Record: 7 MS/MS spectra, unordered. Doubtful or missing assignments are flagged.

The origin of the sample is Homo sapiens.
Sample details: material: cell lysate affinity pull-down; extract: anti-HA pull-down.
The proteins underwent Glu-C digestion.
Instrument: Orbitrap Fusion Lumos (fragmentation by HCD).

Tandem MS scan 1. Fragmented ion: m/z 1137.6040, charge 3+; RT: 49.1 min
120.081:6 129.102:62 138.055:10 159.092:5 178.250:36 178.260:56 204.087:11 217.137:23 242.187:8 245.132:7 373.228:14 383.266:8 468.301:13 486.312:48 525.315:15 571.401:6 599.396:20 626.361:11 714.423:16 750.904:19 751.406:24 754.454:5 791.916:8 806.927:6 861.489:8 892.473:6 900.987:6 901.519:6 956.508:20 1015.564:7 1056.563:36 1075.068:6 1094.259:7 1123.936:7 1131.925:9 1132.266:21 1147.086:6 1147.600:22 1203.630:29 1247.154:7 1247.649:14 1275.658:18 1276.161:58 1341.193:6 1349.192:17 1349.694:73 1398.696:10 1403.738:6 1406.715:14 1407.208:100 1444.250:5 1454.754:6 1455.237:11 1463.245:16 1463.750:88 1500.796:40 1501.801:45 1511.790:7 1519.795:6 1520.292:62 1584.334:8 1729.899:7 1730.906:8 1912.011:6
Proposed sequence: unassigned
Measured neutral mass: 3409.790 Da

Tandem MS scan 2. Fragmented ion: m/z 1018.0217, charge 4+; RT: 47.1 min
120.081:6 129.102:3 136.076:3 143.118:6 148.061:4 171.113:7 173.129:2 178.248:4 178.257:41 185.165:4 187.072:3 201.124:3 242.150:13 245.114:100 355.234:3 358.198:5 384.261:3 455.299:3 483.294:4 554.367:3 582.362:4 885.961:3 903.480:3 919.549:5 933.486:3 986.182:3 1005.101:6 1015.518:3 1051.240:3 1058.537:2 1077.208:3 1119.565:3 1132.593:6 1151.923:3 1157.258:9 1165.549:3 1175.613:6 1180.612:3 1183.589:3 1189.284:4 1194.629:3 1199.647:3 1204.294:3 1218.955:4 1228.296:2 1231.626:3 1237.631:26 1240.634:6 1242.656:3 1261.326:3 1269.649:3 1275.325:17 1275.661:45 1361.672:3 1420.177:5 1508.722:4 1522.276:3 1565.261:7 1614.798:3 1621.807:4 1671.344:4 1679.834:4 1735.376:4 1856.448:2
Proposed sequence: GLALGAVIASSKKAKRDLIDNSFNRYTFNEDEGELPE at M+1
Match probability: 0.60
Also possible: GLALGAVIASSKKAKRDLIDN(deam)SFNRYTFNEDEGELPE - 0.10; GLALGAVIASSKKAKRDLIDNSFNRYTFN(deam)EDEGELPE - 0.10; GLALGAVIASSKKAKRDLIDNSFN(deam)RYTFNEDEGELPE - 0.10
The extra dalton could be deamidation or an isotope peak.
Organism: Homo sapiens; Measured neutral mass: 4068.058 Da (M+1 peak)
Explained peaks, taking the likeliest candidate:
* 120.081 = imm. F
* 136.076 = imm. Y
* 143.118 = a2
* 148.061 = y1
* 171.113 = b2
* 187.072 = internal EG
* 242.150 = b3
* 245.114 = y2
* 355.234 = b4
* 358.198 = y3
* 455.299 = a6
* 483.294 = b6
* 554.367 = a7
* 582.362 = b7
* 1051.240 = b29+++
* 1132.593 = b31+++
* 1175.613 = b32+++
* 1194.629 = b33+++
* 1237.631 = b34+++
* 1275.325 = b35+++
* 1275.661 = b35+++ isotope

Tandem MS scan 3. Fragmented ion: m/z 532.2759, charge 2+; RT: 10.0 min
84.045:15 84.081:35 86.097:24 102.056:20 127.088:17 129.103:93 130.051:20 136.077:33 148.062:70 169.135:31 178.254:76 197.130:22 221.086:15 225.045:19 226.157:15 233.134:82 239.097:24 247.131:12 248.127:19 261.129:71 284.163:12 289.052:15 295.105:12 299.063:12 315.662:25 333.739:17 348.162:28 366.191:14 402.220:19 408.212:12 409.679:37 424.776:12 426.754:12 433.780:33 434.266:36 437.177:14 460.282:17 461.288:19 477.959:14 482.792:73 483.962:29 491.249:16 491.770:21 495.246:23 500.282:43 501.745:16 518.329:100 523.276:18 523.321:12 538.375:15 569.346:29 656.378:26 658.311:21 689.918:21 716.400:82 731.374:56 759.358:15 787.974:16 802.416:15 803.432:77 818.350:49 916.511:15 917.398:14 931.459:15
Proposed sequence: M(ox)LSPKTGGKE
Match probability: 0.99
Monoisotopic mass: 1062.5379 Da; Organism: Homo sapiens; Measured neutral mass: 1062.537 Da; Cleavage: one end was not made by the enzyme; Stretches of unproven order: P4-K5, T6-G7, G8-K9
Explained peaks:
* 84.045 = imm. E-H2O
* 84.081 = imm. K-NH3
* 86.097 = imm. L/I
* 102.056 = imm. E
* 130.051 = y1-H2O
* 148.062 = y1
* 197.130 = b2-CH4SO
* 233.134 = a2
* 261.129 = b2
* 284.163 = b3-CH4SO
* 348.162 = b3
* 366.191 = b7++
* 402.220 = y8++
* 491.249 = y5
* 500.282 = prec-CH4SO++
* 523.276 = prec-H2O++
* 569.346 = internal PKTGGK
* 716.400 = y7
* 731.374 = b7
* 803.432 = y8
* 916.511 = y9

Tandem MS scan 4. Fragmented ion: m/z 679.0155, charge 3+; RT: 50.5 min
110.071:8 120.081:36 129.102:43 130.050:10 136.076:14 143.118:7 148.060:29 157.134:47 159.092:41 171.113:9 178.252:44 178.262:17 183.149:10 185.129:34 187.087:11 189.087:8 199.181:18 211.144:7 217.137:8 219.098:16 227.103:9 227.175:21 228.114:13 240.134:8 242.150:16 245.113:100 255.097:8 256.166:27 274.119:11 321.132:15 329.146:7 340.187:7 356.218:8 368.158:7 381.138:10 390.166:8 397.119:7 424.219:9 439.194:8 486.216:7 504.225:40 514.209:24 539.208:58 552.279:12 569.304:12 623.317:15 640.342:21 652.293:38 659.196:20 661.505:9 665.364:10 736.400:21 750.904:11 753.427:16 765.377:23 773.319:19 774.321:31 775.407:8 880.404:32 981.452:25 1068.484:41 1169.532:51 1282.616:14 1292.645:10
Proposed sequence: unassigned
Measured neutral mass: 2034.025 Da

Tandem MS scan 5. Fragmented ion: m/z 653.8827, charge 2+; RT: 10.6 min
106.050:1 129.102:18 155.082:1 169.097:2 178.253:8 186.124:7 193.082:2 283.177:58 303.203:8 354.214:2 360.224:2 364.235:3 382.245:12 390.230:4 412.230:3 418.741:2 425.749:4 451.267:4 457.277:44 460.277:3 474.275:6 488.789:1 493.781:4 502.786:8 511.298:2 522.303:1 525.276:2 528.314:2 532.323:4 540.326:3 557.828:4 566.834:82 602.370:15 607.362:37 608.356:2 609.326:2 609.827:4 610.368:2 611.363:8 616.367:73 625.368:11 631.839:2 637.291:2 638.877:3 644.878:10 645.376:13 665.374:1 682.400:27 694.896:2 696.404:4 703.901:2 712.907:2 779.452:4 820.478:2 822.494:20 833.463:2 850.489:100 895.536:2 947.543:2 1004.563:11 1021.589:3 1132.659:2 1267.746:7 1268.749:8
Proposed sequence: SPARKAAPAPGKVG
Match probability: 0.99
Monoisotopic mass: 1305.7517 Da; Organism: Homo sapiens; Measured neutral mass: 1305.751 Da; Cleavage: one end was not made by the enzyme; Stretches of unproven order: P2-R4
Explained peaks:
* 155.082 = internal PG
* 169.097 = internal PA
* 186.124 = internal GK
* 283.177 = internal PGK
* 303.203 = y3
* 354.214 = internal APGK
* 360.224 = y4
* 382.245 = internal PGKV
* 390.230 = b8++
* 412.230 = b4
* 425.749 = b9++
* 451.267 = internal PAPGK
* 457.277 = y5
* 474.275 = b10++
* 493.781 = b11-H2O++
* 502.786 = b11++
* 528.314 = y6
* 540.326 = b5
* 557.828 = b12-H2O++
* 566.834 = b12++
* 607.362 = b13-H2O++
* 610.368 = y13++
* 611.363 = b6
* 616.367 = b13++
* 625.368 = y7
* 644.878 = prec-H2O++
* 645.376 = prec-NH3++
* 665.374 = b7-NH3
* 682.400 = b7
* 696.404 = y8
* 779.452 = b8
* 822.494 = a9
* 833.463 = b9-NH3
* 850.489 = b9
* 895.536 = y10
* 947.543 = b10
* 1004.563 = b11
* 1132.659 = b12

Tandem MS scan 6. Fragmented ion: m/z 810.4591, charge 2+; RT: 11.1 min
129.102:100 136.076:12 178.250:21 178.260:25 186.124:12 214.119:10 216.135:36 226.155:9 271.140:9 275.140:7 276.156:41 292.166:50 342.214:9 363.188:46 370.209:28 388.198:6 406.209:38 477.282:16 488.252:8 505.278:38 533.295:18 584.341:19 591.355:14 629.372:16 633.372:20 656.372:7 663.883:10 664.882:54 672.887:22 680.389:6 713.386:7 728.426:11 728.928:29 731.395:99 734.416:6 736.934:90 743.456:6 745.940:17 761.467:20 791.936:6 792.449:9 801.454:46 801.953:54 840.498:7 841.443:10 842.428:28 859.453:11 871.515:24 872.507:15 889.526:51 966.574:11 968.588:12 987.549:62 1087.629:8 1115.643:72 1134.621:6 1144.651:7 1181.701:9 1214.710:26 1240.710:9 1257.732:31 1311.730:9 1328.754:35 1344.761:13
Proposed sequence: YKNVKKQPTGLSKE
Match probability: 0.99
Monoisotopic mass: 1618.9043 Da; Organism: Homo sapiens; Measured neutral mass: 1618.904 Da; Cleavage: one end was not made by the enzyme; Stretches of unproven order: P8-T9
Explained peaks:
* 136.076 = imm. Y
* 186.124 = internal NV-CO
* 214.119 = internal NV
* 216.135 = internal SK
* 275.140 = b2-NH3
* 276.156 = y2
* 292.166 = b2
* 342.214 = internal KNV
* 363.188 = y3
* 388.198 = b3-H2O
* 406.209 = b3
* 477.282 = a4
* 488.252 = b4-NH3
* 505.278 = b4
* 533.295 = y5
* 584.341 = internal PTGLSK
* 629.372 = b11++
* 633.372 = b5
* 656.372 = y12-NH3++
* 663.883 = b12-H2O++
* 664.882 = y12++
* 672.887 = b12++
* 713.386 = y7-H2O
* 728.426 = b13-NH3++
* 728.928 = y13++
* 731.395 = y7
* 736.934 = b13++
* 743.456 = b6-H2O
* 761.467 = b6
* 801.454 = prec-H2O++
* 801.953 = prec-NH3++
* 841.443 = y8-H2O
* 842.428 = y8-NH3
* 859.453 = y8
* 871.515 = b7-H2O
* 872.507 = b7-NH3
* 889.526 = b7
* 987.549 = y9
* 1087.629 = b9
* 1115.643 = y10
* 1144.651 = b10
* 1214.710 = y11
* 1240.710 = b11-NH3
* 1257.732 = b11
* 1311.730 = y12-NH3
* 1328.754 = y12
* 1344.761 = b12

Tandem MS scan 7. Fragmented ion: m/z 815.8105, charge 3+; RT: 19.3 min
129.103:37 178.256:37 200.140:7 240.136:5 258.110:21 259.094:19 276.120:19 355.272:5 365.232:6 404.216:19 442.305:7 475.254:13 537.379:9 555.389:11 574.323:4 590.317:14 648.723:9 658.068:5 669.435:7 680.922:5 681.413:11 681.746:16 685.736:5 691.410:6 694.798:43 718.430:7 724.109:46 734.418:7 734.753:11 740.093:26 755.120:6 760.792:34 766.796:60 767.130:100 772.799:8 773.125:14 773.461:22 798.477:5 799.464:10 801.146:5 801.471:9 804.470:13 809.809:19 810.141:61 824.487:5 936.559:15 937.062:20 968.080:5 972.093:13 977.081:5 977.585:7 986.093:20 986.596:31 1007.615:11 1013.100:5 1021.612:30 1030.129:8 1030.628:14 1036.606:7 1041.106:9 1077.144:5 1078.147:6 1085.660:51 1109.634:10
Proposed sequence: KVHGSLARAGKVRGQTPKVAKQE
Match probability: 0.90
Monoisotopic mass: 2444.4088 Da; Organism: Homo sapiens; Measured neutral mass: 2444.410 Da; Cleavage: one end was not made by the enzyme; Stretches of unproven order: K1-V2, G4-R13, G14-Q15, P17-K18, Q22-E23
Explained peaks:
* 258.110 = y2-H2O
* 259.094 = y2-NH3
* 276.120 = y2
* 365.232 = b3
* 404.216 = y3
* 475.254 = y4
* 574.323 = y5
* 680.922 = b13++
* 740.093 = y21+++
* 773.461 = b15++
* 799.464 = y7
* 809.809 = prec-H2O+++
* 810.141 = prec-NH3+++
* 936.559 = b18++
* 937.062 = b18++ isotope
* 977.081 = b19-H2O++
* 977.585 = b19-NH3++
* 986.093 = b19++
* 986.596 = b19++ isotope
* 1013.100 = b20-NH3++
* 1021.612 = b20++
* 1041.106 = y20++
* 1077.144 = b21-NH3++
* 1085.660 = b21++
* 1109.634 = y21++